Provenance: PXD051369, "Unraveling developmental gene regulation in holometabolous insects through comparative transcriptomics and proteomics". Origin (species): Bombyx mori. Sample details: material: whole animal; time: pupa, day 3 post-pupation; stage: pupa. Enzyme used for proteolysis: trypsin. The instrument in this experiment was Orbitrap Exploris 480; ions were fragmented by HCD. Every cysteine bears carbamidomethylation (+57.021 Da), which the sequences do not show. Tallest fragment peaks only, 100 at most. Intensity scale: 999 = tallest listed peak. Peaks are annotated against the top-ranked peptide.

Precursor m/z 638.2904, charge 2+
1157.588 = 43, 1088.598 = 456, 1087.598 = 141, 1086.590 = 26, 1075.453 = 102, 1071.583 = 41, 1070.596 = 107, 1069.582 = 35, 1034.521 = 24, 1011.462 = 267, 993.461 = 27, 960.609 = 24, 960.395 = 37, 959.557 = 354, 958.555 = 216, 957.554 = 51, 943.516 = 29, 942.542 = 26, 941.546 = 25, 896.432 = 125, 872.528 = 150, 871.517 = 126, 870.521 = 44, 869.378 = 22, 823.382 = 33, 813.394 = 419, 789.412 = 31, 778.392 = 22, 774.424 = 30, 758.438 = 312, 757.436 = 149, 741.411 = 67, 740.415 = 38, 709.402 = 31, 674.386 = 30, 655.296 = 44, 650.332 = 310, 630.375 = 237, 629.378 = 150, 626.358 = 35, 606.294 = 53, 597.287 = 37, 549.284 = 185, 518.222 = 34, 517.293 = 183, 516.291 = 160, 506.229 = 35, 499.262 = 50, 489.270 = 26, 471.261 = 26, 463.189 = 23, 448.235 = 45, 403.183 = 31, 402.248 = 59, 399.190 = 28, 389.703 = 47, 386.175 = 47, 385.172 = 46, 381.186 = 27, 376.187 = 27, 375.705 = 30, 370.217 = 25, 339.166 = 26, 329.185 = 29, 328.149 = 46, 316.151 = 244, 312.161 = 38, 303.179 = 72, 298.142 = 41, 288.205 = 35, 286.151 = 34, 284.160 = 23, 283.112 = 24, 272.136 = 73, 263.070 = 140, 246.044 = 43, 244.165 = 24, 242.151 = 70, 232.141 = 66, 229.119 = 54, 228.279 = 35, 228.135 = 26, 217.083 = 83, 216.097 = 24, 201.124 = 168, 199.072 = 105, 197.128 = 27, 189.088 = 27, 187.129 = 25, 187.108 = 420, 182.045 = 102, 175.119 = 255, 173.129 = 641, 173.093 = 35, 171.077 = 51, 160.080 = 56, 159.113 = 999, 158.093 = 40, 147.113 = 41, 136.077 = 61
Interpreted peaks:
y1 +R	175.12
y2 +L	288.21
y3 +C	448.24
y4 +T	549.28
y5 +T	650.33
y6 +Y	813.39
y8 +DM(ox)	1075.45
b2 +SL	201.12
b3 +D	316.15
b4 +M(ox)	463.19
y1-NH3	158.09
y7-CH4SO	896.43
y8-CH4SO	1011.46
b3-H2O	298.14
b4-CH4SO	399.19
a2	173.13
precursor-CH4SO++	606.29
imm(Y)	136.08
Top candidate: SLDM(ox)YTTCLR (0.99)
Modified residues: oxidation on M4 | Formula: C52H86N14O19S2 | Theoretical neutral mass: 1274.5635 Da | Matched intensity: 31% | Backbone bonds with an ion: 8 of 9 | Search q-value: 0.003 | Precursor neutral mass: 1274.566 Da